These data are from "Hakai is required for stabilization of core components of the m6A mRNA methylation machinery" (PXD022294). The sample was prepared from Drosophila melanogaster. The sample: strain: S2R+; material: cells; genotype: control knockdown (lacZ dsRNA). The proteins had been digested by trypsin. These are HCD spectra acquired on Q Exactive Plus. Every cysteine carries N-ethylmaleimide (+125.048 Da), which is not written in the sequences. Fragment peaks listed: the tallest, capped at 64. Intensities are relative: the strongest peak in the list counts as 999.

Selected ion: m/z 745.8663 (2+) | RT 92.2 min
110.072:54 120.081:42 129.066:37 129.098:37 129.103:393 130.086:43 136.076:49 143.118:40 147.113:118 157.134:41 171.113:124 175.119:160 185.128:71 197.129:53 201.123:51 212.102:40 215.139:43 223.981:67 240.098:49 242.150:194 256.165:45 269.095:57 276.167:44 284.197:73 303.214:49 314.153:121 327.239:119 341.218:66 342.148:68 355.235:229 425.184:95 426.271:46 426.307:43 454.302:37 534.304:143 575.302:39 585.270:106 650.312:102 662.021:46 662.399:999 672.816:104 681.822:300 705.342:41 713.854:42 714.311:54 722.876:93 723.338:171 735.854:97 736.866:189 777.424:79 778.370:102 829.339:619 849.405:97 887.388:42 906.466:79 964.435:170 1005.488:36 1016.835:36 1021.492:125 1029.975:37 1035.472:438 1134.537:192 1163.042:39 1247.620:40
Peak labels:
- y1, 147.113
- y2, 303.214
- y5, 662.399
- y6, 777.424
- y7, 906.466
- y8, 1021.492
- y9^2, 575.302
- b2, 342.148
- b4, 585.270
- b5, 714.311
- b6, 829.339
- b10^2, 672.816
- y1-H2O, 129.103
- y1-NH3, 130.086
- a2, 314.153
- precursor-H2O^2, 736.866
- Y immonium, 136.076
Proposed sequence: CLKDEDPYVRK
Est. probability: 99%
Modified residues: only the fixed ones | Formula: C65H103N17O21S | Precursor mass error: -3.7 ppm | Backbone bonds with an ion: 7 of 10 | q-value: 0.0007 | Protein match: AP complex subunit beta (AP-1-2beta, Q24253) | Residues: 129-139 | Protein's organism: Drosophila melanogaster | Measured neutral mass: 1489.718 Da